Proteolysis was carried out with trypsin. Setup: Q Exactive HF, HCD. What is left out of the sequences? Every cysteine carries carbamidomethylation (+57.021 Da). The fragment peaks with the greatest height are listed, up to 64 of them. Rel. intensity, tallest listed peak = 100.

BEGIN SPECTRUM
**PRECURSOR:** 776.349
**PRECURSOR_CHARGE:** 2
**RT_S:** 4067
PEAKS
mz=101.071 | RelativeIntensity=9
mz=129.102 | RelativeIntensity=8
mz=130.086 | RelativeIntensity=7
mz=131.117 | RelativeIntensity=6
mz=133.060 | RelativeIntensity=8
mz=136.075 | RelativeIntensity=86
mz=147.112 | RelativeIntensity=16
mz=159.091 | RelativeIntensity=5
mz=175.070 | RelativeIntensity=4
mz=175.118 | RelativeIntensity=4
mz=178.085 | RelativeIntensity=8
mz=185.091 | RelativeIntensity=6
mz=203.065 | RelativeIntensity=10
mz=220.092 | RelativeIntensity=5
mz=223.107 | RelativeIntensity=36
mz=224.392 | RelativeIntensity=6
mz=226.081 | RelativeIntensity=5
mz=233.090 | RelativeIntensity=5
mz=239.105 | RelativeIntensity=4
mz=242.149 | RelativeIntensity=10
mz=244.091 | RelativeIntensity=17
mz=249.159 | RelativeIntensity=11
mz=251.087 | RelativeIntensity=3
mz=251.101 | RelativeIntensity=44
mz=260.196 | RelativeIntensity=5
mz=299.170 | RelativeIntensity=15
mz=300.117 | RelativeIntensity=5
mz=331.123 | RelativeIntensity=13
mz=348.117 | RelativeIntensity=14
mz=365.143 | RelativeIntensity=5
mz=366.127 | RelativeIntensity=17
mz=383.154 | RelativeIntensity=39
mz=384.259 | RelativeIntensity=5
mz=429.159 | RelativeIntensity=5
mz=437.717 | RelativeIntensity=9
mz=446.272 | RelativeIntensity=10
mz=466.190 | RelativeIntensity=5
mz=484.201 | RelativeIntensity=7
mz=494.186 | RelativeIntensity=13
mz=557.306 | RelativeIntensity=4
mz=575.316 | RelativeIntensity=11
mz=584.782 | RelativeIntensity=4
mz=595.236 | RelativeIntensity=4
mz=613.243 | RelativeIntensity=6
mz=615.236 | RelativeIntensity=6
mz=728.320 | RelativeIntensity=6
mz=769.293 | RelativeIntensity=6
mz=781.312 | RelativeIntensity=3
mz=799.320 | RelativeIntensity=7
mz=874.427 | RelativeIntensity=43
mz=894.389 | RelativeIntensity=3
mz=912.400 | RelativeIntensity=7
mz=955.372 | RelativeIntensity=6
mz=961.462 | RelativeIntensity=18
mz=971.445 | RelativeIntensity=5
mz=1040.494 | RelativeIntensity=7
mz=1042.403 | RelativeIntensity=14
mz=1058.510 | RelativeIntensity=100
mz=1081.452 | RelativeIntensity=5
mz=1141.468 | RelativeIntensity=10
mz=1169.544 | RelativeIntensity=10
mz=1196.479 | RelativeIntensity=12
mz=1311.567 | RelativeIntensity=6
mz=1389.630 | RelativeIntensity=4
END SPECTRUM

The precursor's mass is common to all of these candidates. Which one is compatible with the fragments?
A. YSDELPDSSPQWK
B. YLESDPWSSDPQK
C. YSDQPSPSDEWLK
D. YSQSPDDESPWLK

Answer: C
Looking at matched b and y ions, we get 3 for A, 1 for B, 11 for C and 7 for D.

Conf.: near certain
Marked peaks:
101.071  imm(Q)
129.102  y1-H2O+
130.086  y1-NH3+
136.075  imm(Y)
147.112  y1+
159.091  imm(W)
175.070  internal SD-CO
185.091  internal PS
203.065  internal SD
223.107  a2+
233.090  b2-H2O+
244.091  internal DQ
251.101  b2+
260.196  y2+
300.117  internal PSD
331.123  internal SDQ
348.117  b3-H2O+
366.127  b3+
429.159  internal PSDE
437.717  y7++
446.272  y3+
466.190  a4+
484.201  internal PSPSD
494.186  b4+
557.306  y4-H2O+
575.316  y4+
584.782  y10-H2O++
613.243  internal PSPSDE
615.236  internal PSDEW
728.320  internal PSDEWL
874.427  y7+
961.462  y8+
1040.494  y9-H2O+
1058.510  y9+
1169.544  y10-NH3+